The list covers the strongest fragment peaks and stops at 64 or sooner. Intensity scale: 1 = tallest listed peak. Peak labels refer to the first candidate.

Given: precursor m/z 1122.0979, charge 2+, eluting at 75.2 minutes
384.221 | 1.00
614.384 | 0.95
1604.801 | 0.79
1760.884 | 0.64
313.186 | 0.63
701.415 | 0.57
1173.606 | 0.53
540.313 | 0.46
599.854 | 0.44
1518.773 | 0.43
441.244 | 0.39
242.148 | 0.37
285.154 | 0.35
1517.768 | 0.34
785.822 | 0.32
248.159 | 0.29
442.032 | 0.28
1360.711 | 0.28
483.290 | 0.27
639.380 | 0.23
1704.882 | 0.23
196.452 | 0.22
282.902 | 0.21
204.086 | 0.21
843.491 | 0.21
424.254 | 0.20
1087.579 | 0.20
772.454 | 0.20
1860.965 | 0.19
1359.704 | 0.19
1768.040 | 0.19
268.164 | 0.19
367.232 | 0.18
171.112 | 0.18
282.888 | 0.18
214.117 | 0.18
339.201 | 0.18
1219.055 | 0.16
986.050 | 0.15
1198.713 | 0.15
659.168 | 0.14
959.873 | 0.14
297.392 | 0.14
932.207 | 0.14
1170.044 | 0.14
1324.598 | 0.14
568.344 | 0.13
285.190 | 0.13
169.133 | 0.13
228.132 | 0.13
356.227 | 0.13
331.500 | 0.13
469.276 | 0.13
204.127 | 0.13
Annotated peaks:
ion	m/z
y2	248.159
y6	614.384
y7	701.415
y8	772.454
y9	843.491
y12	1173.606
y14	1359.704
y16	1517.768
y17	1604.801
y19	1760.884
b2	171.112
b3	242.148
b4	313.186
b5	384.221
b6	483.290
b7	540.313
b8	639.380
a4	285.190
a5	356.227
int AAA	214.117
int AVG	228.132
int PVA	268.164
int PVAV	367.232
y14 13C	1360.711
y16 13C	1518.773
Matches: {"AVAAAVGVSGTSVSNEAASPVAVTK": "99%"}
Elemental formula: C95H163N27O35 | Theoretical neutral mass: 2242.1805 Da | Precursor error: +0.3 ppm | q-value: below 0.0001 | Protein match: Sp1 transcription factor (SP1, A0A671Y697) | Taxon: Sparus aurata | Neutral mass: 2242.181 Da

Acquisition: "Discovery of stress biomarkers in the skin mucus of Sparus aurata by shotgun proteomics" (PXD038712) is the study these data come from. The sample was prepared from Sparus aurata. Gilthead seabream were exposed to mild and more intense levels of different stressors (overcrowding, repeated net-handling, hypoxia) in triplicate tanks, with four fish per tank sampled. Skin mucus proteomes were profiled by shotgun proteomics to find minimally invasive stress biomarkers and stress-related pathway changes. enzyme=trypsin. The spectra were recorded on Q Exactive.